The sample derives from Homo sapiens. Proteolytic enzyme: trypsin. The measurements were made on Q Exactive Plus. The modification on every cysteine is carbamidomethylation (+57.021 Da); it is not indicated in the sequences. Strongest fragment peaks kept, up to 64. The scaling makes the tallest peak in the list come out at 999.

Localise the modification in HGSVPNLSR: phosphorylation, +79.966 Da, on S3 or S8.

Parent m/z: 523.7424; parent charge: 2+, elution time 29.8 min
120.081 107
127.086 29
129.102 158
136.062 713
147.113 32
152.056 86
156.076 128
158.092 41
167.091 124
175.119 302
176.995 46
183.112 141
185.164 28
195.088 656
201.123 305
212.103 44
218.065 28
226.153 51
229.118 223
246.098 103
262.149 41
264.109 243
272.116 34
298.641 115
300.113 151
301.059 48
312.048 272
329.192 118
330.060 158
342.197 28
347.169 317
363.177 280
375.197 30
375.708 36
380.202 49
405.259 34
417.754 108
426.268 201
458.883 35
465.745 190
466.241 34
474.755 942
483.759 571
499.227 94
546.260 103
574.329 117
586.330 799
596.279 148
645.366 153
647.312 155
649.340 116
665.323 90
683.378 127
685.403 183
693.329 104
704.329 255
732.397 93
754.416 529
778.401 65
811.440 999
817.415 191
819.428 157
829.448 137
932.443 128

The modification is placed on S3, which gives HGS(+79.97)VPNLSR. The site that agrees with y2 at 262.149, y5 at 586.330 and y6 at 685.403 is S3 and not S8.

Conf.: confident, 99%
Marked peaks: y1-NH3 = 158.092 | a2 = 167.091 | y1 = 175.119 | int LS-H2O = 183.112 | b2 = 195.088 | int LS = 201.123 | int PN = 212.103 | y2 = 262.149 | b3-H3PO4 = 264.109 | b4-H3PO4 = 363.177 | precursor-H3PO4^2 = 474.755 | y5 = 586.330 | y6 = 685.403 | y7-H3PO4 = 754.416 | y8-H3PO4 = 811.440